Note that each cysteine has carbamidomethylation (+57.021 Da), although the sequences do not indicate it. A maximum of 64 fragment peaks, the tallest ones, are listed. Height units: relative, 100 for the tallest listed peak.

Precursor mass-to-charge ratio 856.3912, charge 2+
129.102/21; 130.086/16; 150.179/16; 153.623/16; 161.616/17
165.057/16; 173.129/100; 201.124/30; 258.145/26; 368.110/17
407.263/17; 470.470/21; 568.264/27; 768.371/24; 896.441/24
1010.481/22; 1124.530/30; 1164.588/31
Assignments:
* 568.264 = y4
* 768.371 = y6
* 896.441 = y8
* 1010.481 = y9
* 1124.530 = y10
* 201.124 = b2
* 129.102 = y1-18
* 130.086 = y1-17
* 258.145 = y2-18
* 173.129 = a2
Candidate: SISDNANNGASIEYEK, 0.90
Mods: none
Precursor error: -1.1 ppm
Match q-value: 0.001
Precursor neutral mass: 1710.768 Da
Stretches of unproven order: S1-I2, S3-A6, G9-A10, S11-I12, E13-K16

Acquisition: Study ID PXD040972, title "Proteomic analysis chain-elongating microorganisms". The sample: organism: Clostridium kluyveri-dominated enrichment culture; material: cell pellet; medium: mineral medium. The digestion used trypsin. Run on Q Exactive, fragmented with HCD.